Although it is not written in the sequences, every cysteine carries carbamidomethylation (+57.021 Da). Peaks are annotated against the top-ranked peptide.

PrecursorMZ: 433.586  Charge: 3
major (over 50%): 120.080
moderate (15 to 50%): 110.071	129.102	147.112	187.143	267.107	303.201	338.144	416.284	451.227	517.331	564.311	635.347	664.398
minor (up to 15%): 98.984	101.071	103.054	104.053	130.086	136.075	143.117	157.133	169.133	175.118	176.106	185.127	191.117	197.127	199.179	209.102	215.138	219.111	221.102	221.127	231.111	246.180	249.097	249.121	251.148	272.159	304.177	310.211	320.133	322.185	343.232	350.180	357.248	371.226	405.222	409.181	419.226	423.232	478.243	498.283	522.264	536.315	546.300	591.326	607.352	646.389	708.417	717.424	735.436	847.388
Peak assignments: 110.071 (H immonium); 120.080 (F immonium); 129.102 (y1-H2O); 130.086 (y1-NH3); 147.112 (y1); 157.133 (int(AL-CO)); 185.127 (int(AL)); 187.143 (int(TL-CO)); 191.117 (int(AF-CO)); 197.127 (int(TL-H2O)); 209.102 (int(HA)); 215.138 (int(TL)); 219.111 (int(AF)); 221.127 (int(FT-CO)); 231.111 (int(FT-H2O)); 246.180 (y2); 249.097 (b2-H2O); 249.121 (int(FT)); 267.107 (b2); 272.159 (int(TLG)); 303.201 (y3); 320.133 (b3-H2O); 322.185 (int(HAL)); 338.144 (b3); 371.226 (int(TLGV)); 416.284 (y4); 419.226 (int(FTLG)); 423.232 (a4); 451.227 (b4); 517.331 (y5); 536.315 (a5); 546.300 (b5-H2O); 564.311 (b5); 607.352 (a6); 635.347 (b6); 646.389 (y6-H2O); 664.398 (y6); 717.424 (y7-H2O); 735.436 (y7)
Peptide call: EHALLAFTLGVK
ID confidence: confident, 99%
PTMs: none | Elemental formula: C61H99N15O16 | Calculated monoisotopic mass: 1297.7394 Da | Matched intensity: 84% | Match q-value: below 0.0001 | Observed mass: 1297.736 Da | Order not shown by the fragments: E1-H2

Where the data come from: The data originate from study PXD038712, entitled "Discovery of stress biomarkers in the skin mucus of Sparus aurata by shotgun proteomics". organism=Sparus aurata. Sample details: material: skin mucus; treatment: hypoxia. Proteolysis: trypsin. Instrument used: Q Exactive.